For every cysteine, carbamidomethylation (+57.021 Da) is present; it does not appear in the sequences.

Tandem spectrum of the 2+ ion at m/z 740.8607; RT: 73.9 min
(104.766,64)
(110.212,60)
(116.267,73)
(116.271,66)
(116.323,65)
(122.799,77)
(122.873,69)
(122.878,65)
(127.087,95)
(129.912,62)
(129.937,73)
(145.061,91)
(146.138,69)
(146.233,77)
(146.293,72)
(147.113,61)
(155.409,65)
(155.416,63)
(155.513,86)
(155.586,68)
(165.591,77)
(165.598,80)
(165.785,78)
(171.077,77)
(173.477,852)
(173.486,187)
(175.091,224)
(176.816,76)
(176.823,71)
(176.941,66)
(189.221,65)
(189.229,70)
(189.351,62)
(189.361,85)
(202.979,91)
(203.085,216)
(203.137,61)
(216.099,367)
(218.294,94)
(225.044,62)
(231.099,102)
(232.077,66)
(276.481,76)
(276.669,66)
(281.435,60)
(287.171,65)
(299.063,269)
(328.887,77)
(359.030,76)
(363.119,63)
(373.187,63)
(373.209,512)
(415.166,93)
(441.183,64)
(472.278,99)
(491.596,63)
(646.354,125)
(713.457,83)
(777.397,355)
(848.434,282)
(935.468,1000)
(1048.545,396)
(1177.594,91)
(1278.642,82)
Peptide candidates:
* AMTELSAMTQELR, 99%
Modifications: none | Theoretical neutral mass: 1479.7062 Da | Precursor error: +0.5 ppm | Bond coverage: 7 of 12 | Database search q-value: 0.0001 | From protein: Methyl-accepting chemotaxis protein (DVU_0608, Q72EH0) | Species: Nitratidesulfovibrio vulgaris | Order taken from the database: A1-M2, T9-R13
Ions assigned:
(104.766,64) ?
(110.212,60) ?
(116.267,73) ?
(116.271,66) ?
(116.323,65) ?
(122.799,77) ?
(122.873,69) ?
(122.878,65) ?
(127.087,95) ?
(129.912,62) ?
(129.937,73) ?
(145.061,91) ?
(146.138,69) ?
(146.233,77) ?
(146.293,72) ?
(147.113,61) ?
(155.409,65) ?
(155.416,63) ?
(155.513,86) ?
(155.586,68) ?
(165.591,77) ?
(165.598,80) ?
(165.785,78) ?
(171.077,77) ?
(173.477,852) ?
(173.486,187) ?
(175.091,224) a2
(176.816,76) ?
(176.823,71) ?
(176.941,66) ?
(189.221,65) ?
(189.229,70) ?
(189.351,62) ?
(189.361,85) ?
(202.979,91) ?
(203.085,216) b2
(203.137,61) ?
(216.099,367) ?
(218.294,94) ?
(225.044,62) ?
(231.099,102) ?
(232.077,66) ?
(276.481,76) ?
(276.669,66) ?
(281.435,60) ?
(287.171,65) ?
(299.063,269) ?
(328.887,77) ?
(359.030,76) ?
(363.119,63) ?
(373.187,63) ?
(373.209,512) ?
(415.166,93) b4-H2O
(441.183,64) ?
(472.278,99) ?
(491.596,63) ?
(646.354,125) y5
(713.457,83) ?
(777.397,355) y6
(848.434,282) y7
(935.468,1000) y8
(1048.545,396) y9
(1177.594,91) y10
(1278.642,82) y11

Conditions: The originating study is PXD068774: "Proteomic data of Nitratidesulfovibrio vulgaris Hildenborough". Sample from Nitratidesulfovibrio vulgaris str. Hildenborough. Experimental condition: strain: Hildenborough DSM 644; material: whole cell pellet; treatment: no sulfamethoxazole; dose: 0 µM; medium: hydrogen, acetate, sulfate; time: day 31, late stationary phase; extract: tryptic digest of crude extract. The digest was prepared with trypsin. The peptide ions were fragmented by HCD; the mass spectrometer was Orbitrap Fusion.